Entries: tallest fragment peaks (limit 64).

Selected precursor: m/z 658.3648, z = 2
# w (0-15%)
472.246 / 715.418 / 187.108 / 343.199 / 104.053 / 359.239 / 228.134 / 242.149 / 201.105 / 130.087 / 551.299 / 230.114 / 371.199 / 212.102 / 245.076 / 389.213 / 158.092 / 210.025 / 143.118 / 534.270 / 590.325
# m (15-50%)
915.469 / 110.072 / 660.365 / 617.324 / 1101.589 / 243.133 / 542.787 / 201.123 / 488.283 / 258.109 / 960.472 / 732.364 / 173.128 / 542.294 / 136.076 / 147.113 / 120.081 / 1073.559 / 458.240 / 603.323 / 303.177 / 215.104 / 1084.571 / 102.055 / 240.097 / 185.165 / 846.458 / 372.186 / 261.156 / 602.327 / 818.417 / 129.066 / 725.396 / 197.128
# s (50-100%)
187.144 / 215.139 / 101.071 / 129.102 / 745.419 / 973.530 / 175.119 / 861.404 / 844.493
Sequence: TLQEVKEEIAR (confidence 0.99)
Chemical formula: C56H98N16O20
Calculated monoisotopic mass: 1314.7143 Da
Mass error: +0.5 ppm
Explained intensity: 44%
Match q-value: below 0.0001
Neutral mass: 1314.715 Da
Labelled peaks: {"a_2": 187.14, "b_2": 215.14, "immonium Q": 101.07, "y_6": 745.42, "y_8": 973.53, "y_1": 175.12, "y_7": 844.49, "y_5": 617.32, "y_9": 1101.59, "y_9-NH3++": 542.79, "y_4": 488.28, "y_9-H2O++": 542.29, "y_9-NH3": 1084.57, "immonium E": 102.06, "b_2-H2O": 197.13, "b_3": 343.20, "y_3": 359.24, "y_9++": 551.30, "y_1-NH3": 158.09}

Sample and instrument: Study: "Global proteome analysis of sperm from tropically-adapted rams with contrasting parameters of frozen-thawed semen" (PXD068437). The sample originates from Ovis aries. Label-free shotgun proteomics of sperm from tropically adapted hair rams classified as high or low semen freezability based on the loss of post-thaw motility. Each ram contributed two pooled sperm samples, from odd- and even-numbered collection days, each run in technical duplicate. The aim was to find proteins linked to sperm cryotolerance. Recorded for this sample: strain: hair sheep. The digesting enzyme was trypsin. Data were collected on Q Exactive Plus.